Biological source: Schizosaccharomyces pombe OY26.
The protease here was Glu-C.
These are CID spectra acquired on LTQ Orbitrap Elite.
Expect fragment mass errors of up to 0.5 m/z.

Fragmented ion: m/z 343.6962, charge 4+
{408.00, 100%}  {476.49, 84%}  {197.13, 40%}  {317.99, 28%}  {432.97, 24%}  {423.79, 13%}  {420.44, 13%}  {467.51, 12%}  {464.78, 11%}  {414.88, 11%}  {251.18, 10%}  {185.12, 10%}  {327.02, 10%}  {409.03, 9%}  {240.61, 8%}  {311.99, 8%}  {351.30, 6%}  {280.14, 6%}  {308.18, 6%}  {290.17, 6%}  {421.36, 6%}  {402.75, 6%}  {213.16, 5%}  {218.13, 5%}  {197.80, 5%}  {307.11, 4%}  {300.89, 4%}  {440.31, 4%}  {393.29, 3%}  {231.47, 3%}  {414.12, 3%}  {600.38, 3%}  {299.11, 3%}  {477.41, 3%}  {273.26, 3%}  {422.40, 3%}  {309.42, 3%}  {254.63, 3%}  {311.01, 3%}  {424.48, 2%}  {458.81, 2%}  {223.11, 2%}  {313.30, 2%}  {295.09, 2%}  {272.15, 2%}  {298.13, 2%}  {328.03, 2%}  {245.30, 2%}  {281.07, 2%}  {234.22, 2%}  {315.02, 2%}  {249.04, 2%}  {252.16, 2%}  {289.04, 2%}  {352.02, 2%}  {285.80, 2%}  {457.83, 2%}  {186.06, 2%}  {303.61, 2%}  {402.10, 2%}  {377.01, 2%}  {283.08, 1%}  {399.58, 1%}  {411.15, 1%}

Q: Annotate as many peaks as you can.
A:
251.18,b2
308.18,b3
317.99,y8^3
351.30,y6^2
420.44,y11^3
423.79,y7-18^2
432.97,y7^2
467.51,y8-18^2
476.49,y8^2
600.38,y5

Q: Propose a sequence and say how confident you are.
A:
- LHGISYTPKKVE - confident

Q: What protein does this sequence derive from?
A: Cytochrome b-c1 complex subunit 2, mitochondrial (qcr2, P78761), residues 18 to 29.

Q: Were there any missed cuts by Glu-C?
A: No, none.